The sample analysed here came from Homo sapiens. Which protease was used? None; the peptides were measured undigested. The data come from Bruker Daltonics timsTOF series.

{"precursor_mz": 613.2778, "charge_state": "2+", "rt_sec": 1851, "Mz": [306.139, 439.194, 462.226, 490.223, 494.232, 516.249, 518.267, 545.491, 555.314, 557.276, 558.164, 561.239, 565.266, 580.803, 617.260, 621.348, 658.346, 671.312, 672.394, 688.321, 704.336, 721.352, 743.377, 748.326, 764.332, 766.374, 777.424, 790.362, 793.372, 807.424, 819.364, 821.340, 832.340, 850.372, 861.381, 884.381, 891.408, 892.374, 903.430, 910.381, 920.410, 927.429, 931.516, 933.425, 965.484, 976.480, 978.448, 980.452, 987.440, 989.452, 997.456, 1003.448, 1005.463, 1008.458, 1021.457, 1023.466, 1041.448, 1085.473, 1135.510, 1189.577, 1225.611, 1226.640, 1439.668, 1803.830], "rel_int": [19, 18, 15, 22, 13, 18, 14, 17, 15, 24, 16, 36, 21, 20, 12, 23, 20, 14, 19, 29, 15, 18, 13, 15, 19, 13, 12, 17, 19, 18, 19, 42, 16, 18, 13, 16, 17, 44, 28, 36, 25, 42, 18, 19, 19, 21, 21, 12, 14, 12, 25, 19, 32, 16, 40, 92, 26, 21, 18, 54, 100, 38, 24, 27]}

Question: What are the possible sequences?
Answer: AEVKEMMTTW, almost certain, 99%

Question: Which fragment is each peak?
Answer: 306.139 y2, 557.276 b5, 688.321 b6, 819.364 b7, 920.410 b8, 1021.457 b9, 1008.458 y8-NH3, 1003.448 b9-H2O